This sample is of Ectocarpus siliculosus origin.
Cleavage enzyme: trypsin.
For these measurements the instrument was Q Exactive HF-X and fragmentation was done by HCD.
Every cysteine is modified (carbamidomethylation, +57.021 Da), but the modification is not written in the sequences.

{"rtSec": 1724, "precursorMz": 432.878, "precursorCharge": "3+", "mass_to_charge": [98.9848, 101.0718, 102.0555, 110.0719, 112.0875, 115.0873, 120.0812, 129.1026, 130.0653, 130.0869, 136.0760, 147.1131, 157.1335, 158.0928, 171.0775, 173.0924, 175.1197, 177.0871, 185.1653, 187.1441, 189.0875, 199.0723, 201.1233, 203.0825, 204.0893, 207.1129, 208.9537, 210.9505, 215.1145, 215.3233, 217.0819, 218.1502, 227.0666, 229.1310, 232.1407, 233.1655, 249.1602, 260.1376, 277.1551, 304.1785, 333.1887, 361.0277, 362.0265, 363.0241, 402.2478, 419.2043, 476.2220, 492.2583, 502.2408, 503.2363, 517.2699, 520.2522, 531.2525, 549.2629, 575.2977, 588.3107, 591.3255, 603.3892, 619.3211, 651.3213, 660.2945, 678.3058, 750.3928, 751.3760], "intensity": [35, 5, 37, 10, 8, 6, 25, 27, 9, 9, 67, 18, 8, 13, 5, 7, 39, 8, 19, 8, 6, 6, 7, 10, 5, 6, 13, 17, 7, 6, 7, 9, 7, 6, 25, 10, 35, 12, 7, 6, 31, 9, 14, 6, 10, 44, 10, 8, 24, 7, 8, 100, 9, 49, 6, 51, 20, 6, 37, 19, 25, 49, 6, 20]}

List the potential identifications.
RFDTVEDTTGR [99%]

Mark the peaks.
102.0555  immonium E
112.0875  immonium R-NH3
120.0812  immonium F
158.0928  y1-NH3
175.1197  y1
189.0875  int DT-CO
199.0723  int DT-H2O
201.1233  int TV
215.1145  y2-NH3
217.0819  int DT
232.1407  y2
304.1785  b2
333.1887  y3
419.2043  b3
492.2583  a4
502.2408  b4-H2O
520.2522  b4
531.2525  y5-H2O
549.2629  y5
591.3255  a5
619.3211  b5
660.2945  y6-H2O
678.3058  y6

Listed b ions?
b2, b3, b4 and b5.

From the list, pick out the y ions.
y1, y2, y3, y5 and y6.

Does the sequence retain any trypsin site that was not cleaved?
Missed cleavages: 1; C-terminal to R1.